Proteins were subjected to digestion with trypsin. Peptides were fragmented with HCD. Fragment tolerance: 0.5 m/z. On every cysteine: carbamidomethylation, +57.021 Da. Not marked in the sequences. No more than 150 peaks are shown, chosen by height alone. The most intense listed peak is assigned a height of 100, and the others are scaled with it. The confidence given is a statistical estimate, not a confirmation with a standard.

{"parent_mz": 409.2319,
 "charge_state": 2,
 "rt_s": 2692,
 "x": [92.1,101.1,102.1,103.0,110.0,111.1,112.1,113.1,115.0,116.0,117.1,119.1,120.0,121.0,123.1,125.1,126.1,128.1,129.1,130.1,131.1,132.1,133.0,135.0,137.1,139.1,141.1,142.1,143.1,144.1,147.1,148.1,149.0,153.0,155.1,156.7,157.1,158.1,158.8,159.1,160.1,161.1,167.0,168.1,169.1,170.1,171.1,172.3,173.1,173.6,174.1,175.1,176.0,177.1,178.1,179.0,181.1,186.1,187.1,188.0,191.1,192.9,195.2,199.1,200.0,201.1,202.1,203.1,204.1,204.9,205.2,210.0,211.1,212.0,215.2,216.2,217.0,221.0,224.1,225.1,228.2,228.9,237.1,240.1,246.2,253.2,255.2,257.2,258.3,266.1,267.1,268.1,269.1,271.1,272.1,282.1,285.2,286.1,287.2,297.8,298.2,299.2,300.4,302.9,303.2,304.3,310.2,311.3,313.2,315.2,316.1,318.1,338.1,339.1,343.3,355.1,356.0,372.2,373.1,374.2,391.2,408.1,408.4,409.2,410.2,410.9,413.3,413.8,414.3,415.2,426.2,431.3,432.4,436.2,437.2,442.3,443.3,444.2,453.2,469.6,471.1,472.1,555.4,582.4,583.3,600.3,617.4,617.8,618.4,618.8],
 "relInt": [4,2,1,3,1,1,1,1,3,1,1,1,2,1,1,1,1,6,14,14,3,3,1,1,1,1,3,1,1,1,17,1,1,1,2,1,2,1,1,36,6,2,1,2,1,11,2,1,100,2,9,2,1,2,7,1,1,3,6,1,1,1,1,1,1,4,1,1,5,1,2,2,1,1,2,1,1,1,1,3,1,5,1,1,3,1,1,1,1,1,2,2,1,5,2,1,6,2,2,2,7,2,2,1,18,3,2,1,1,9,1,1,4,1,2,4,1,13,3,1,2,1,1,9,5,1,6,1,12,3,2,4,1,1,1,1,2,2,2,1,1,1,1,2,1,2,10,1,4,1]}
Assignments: 147.1 (y(1) +K); 246.2 (y(2) +V); 303.2 (y(3) +G); 431.3 (y(4) +Q); 617.4 (y(5) +W); 201.1 (b(2) +SL); 129.1 (y(1)-18); 285.2 (y(3)-18); 414.3 (y(4)-17); 173.1 (a(2)); 159.1 (imm W); 415.2 (y(4)-17 iso1); 432.4 (y(4) iso1)
Candidate peptides:
#1 SLWQGVK: 0.99
PTMs: none
Theoretical neutral mass: 816.4494 Da
Share of listed intensity explained: 43%
Bond coverage: 5 of 6
Observed mass: 816.449 Da